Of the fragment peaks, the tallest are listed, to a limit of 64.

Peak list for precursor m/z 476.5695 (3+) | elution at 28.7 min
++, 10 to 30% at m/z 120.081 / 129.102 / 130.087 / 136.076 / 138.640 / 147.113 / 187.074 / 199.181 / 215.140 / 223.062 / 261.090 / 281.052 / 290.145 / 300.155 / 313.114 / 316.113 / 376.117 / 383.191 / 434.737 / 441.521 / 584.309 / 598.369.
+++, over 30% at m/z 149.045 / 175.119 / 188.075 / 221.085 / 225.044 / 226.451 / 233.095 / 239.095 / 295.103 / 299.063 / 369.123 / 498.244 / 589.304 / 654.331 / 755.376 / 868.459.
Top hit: MEDAILTGVAHDR, high, 99%
Elemental formula: C59H98N18O21S | Mass error: -0.6 ppm | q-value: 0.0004 | Precursor neutral mass: 1426.687 Da
Fragment annotation: y1 = 175.119; a2 = 233.095; b2 = 261.090; y2 = 290.145; internal DAI = 300.155; internal EDA = 316.113; b3 = 376.117; y8^2 = 434.737; y4 = 498.244; y11^2 = 584.309; y6 = 654.331; y7 = 755.376; y8 = 868.459

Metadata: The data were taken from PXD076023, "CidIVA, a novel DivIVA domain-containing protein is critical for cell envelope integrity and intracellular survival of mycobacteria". The study examines the function of DivIVA-domain proteins of Mycobacterium smegmatis, here the interaction partners of Msm5083 in lipid biogenesis. Anti-FLAG immunoprecipitates from a strain expressing 3XFLAG-tagged Msm5083 and from a control strain carrying the empty 3XFLAG vector, both grown 12 h, were compared in four biological replicates each. Conditions of this sample: organism: Mycobacterium smegmatis; material: cell lysate immunoprecipitate; treatment: anti-FLAG pull-down; time: 12 h growth. Protein cleavage by trypsin. Spectra from orbitrap, fragmentation method HCD.